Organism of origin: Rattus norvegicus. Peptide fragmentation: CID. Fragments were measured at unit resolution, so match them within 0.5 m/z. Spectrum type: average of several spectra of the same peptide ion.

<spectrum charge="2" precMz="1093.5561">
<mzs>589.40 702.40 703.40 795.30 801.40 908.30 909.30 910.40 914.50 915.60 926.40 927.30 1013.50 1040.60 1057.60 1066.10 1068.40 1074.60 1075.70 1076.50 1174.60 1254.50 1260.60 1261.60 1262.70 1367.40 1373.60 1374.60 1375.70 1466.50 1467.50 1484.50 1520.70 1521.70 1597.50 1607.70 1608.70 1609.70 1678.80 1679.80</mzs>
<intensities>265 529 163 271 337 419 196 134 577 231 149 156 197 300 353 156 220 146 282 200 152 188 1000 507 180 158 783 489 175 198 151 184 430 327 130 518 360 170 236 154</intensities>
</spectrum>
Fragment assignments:
- y11, 1260.60
- y12, 1373.60
- y8, 914.50
- y6, 702.40
- y14, 1607.70
- y11 13C, 1261.60
- y12 13C, 1374.60
- y13, 1520.70
- b9-H2O, 908.30
- y14 13C, 1608.70
- y7, 801.40
- y13 13C, 1521.70
- b8-H2O or y14-H2O++, 795.30
- y5, 589.40
- y15, 1678.80
- y8 13C, 915.60
- b10-H2O, 1068.40
- y9, 1013.50
- b9-H2O 13C, 909.30
- b12-H2O, 1254.50
- b14, 1484.50
- y6 13C, 703.40
- y15 13C, 1679.80
- b9, 926.40
Putative peptide: YGGTEASFLC[+57.0215]SVLVIEELAK
Certainty: 0.99
Other contenders: -
Chemical formula: C98H156N22O32S
Backbone bonds with an ion: 10 of 19
Source protein: Short/branched chain specific acyl-CoA dehydrogenase, mitochondrial (Acadsb, P70584)
Protein positions: 111-130
Taxon: Rattus norvegicus
Order not shown by the fragments: Y1-E5, C10-S11, E16-K20